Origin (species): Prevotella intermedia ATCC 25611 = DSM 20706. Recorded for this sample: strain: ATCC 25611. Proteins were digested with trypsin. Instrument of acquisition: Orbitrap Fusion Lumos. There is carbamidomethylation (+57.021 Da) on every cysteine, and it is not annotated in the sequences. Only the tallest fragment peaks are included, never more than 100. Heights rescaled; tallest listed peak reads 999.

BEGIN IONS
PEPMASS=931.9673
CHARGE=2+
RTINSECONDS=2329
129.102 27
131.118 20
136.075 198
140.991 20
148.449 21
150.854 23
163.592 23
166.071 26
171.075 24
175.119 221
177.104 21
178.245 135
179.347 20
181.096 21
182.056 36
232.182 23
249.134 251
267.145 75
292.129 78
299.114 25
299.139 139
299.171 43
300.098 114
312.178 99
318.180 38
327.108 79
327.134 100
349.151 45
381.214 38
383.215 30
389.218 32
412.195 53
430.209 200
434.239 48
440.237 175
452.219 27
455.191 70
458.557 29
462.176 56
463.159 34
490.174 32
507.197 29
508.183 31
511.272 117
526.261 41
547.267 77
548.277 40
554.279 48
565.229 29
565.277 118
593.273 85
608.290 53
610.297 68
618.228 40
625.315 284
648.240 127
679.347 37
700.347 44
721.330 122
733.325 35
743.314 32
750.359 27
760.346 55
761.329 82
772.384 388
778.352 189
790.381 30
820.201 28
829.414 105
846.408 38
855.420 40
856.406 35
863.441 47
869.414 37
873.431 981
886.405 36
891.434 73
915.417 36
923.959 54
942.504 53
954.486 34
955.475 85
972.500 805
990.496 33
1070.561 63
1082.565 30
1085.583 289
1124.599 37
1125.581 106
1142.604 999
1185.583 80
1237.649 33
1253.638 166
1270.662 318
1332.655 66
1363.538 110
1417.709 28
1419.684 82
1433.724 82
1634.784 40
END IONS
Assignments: 136.075 = imm. Y | 175.119 = y1 | 249.134 = b2-H2O | 267.145 = b2 | 292.129 = internal-YQ | 299.139 = internal-YY-CO | 299.171 = internal-QGL | 312.178 = y2 | 327.134 = internal-YY | 349.151 = internal-YQG | 383.215 = y3 | 412.195 = b3-H2O | 430.209 = b3 | 440.237 = y4 | 455.191 = internal-YYQ | 511.272 = y5 | 565.277 = a4 | 593.273 = b4 | 608.290 = y6-NH3 | 625.315 = y6 | 721.330 = b5 | 750.359 = a6 | 760.346 = b6-H2O | 761.329 = b6-NH3 | 772.384 = y7 | 778.352 = b6 | 790.381 = y14-NH3++ | 855.420 = y8-H2O | 856.406 = y8-NH3 | 863.441 = a7 | 873.431 = y8 | 891.434 = b7 | 954.486 = y9-H2O | 955.475 = y9-NH3 | 972.500 = y9 | 990.496 = b8 | 1085.583 = y10 | 1124.599 = y11-H2O | 1125.581 = y11-NH3 | 1142.604 = y11 | 1253.638 = y12-NH3 | 1270.662 = y12 | 1433.724 = y13
Peptide: LH(ox)YYQGLVTFNAGAHR
Reliability: fair, 75%
Not ruled out: none in contention
Measured neutral mass: 1861.920 Da